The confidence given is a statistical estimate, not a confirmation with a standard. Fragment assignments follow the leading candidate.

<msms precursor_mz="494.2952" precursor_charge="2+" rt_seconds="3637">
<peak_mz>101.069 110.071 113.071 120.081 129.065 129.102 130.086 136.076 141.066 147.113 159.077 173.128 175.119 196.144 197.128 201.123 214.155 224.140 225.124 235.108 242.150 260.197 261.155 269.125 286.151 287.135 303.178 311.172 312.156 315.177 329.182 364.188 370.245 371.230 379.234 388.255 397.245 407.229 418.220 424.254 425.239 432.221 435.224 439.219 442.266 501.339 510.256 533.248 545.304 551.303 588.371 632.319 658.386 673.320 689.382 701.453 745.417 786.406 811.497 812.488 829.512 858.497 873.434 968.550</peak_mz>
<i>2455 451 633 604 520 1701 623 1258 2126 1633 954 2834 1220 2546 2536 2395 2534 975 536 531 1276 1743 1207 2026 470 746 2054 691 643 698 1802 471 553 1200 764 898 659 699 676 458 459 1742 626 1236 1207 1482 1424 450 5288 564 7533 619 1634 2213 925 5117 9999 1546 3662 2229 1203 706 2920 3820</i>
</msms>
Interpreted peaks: 147.11 [y1], 260.20 [y2], 388.26 [y3], 501.34 [y4], 588.37 [y5], 701.45 [y6], 829.51 [y7], 159.08 [b2], 287.14 [b3], 129.10 [y1-H2O], 130.09 [y1-NH3], 370.25 [y3-H2O], 371.23 [y3-NH3], 811.50 [y7-H2O], 812.49 [y7-NH3], 141.07 [b2-H2O], 269.13 [b3-H2O], 311.17 [internal QIS-H2O], 329.18 [internal QIS], 442.27 [internal QISL]
Peptide candidates:
- GTQISLQLK, 0.99
Molecular formula: C43H78N12O14; Share of listed intensity explained: 36%; Cleavages seen: 7 of 8; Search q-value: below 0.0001; Source protein: Heat shock protein 83 (g.21321, A0A1B6GQM9); Residues: 247-255; Order not shown by the fragments: G1-T2
Another precursor seems to contribute: ISIYAYEK (2+), giving 201.12 [b2], 439.22 [y3], 510.26 [y4], 673.32 [y5], 786.41 [y6], 873.43 [y7]

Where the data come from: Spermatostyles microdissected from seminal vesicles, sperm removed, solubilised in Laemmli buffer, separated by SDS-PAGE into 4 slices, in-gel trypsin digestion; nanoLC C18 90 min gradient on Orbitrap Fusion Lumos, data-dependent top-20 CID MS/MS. Sample details: organism: Cuerna striata; material: spermatostyles (pooled from several males); extract: SDS-PAGE gel slice, in-gel tryptic digest; fraction: gel slice 2. Peptides were generated by digestion with trypsin. Instrument used: Orbitrap Fusion Lumos.